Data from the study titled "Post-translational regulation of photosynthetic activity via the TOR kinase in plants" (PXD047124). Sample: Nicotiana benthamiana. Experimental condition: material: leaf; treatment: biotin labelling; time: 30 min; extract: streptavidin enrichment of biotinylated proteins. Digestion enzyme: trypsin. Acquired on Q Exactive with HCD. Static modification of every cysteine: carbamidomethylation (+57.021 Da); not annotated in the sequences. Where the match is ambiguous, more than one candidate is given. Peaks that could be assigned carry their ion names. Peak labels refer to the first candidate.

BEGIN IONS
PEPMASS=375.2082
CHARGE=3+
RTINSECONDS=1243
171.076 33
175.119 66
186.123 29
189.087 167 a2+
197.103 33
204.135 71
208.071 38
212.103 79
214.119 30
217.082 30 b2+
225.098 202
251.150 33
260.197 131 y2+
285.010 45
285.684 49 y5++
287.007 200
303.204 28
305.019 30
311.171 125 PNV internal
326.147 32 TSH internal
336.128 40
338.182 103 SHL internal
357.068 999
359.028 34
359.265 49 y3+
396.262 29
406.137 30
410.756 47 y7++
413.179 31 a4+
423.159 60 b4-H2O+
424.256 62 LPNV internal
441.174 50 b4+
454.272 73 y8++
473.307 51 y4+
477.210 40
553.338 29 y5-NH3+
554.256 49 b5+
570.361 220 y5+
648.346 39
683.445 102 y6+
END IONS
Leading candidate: DTSHLPNVLK
Certainty: toss-up, 50%
Lower-ranked matches: DTSHIPNVLK - toss-up, 50%